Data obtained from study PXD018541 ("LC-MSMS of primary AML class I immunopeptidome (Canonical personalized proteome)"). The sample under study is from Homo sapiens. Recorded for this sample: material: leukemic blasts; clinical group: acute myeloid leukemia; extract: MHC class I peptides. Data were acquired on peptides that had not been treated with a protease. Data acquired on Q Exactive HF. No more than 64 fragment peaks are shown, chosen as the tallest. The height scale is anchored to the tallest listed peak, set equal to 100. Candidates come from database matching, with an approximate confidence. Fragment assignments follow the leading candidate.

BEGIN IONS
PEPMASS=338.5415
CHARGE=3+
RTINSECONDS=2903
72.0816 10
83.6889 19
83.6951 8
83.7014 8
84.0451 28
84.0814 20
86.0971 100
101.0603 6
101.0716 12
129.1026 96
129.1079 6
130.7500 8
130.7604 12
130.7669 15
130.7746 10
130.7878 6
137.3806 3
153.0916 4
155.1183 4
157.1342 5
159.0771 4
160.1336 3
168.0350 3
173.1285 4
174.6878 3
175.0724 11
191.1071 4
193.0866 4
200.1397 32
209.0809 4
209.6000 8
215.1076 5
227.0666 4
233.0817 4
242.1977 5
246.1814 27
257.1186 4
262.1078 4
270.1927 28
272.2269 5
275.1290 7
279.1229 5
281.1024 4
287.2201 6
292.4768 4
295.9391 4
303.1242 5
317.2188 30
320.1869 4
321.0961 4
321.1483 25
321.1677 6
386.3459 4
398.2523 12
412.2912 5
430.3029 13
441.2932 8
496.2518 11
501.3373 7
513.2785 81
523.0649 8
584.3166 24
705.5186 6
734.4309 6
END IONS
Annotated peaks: y_2 +KV at 246.1814, y_3 +A at 317.2188, y_4 +I at 430.3029, y_5 +A at 501.3373, b_2 +RL at 270.1927, b_3 +Q at 398.2523, b_4 +D at 513.2785, b_5 +A at 584.3166, y_4-H2O at 412.2912, b_4-NH3 at 496.2518, a_2 at 242.1977, int(AK) at 200.1397, imm(V) at 72.0816, imm(Q-NH3) at 84.0451, imm(K-NH3) at 84.0814, imm(L/I) at 86.0971, imm(Q) at 101.0716
Assignment: RLQDAIAKV (high, 99%)
Modifications: none
Chemical formula: C44H80N14O13
Mass error: -0.3 ppm
Intensity explained: 53%
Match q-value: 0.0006
Organism: Homo sapiens
Observed mass: 1012.603 Da
Order taken from the database: R1-L2, K8-V9